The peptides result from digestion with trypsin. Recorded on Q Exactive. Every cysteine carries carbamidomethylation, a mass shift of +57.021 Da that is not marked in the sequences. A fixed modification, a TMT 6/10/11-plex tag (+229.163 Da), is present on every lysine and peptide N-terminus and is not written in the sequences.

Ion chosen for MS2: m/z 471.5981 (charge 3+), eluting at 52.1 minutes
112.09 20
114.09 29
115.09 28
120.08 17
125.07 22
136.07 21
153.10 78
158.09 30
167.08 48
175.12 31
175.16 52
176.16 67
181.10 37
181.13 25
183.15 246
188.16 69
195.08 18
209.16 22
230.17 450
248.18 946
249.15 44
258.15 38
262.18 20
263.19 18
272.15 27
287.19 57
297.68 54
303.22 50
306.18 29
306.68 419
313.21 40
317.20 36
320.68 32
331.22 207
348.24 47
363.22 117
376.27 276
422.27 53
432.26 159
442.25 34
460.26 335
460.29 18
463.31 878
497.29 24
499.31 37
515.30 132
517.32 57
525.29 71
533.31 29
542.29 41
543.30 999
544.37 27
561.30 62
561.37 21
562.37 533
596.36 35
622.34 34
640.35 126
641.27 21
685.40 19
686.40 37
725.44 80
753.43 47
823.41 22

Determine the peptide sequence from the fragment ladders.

Converting the precursor at m/z 471.5981 (3+) to neutral mass gives 1411.772 Da.

Take water plus a proton (19.018) as the start and read the y series from the C-terminus:
y1 376.27: +357.25 = K(+229.16)
y2 463.31: +87.04 = S
y3 562.37: +99.06 = V
Remaining mass between the last y ion and MH+: 850.41 = residues left unassigned

Starting from a proton (1.007), the b series reads from the N-terminus:
b1 331.22: +330.21 = T with the terminal +229.16
b2 460.26: +129.04 = E
b3 641.27: +181.01 = T(+79.97)

Across the two ladders, b 641.27 to the complement of y 562.37: 210.15 = a mass that would fit L/I + P

From these steps alone: TET[Phospho][gap 210.15]VSK.

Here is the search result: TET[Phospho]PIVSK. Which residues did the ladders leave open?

210.15: PI, 210.137 by calculation
Total: 1411.773 Da calculated, 1411.772 Da from the precursor.

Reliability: 0.99
Assignments: 230.17 [tag ion]; 303.22 [a1]; 331.22 [b1]; 376.27 [y1]; 432.26 [a2]; 442.25 [b2-H2O]; 460.26 [b2]; 463.31 [y2]; 543.30 [b3-H3PO4]; 544.37 [y3-H2O]; 562.37 [y3]; 640.35 [b4-H3PO4]; 641.27 [b3]; 753.43 [b5-H3PO4]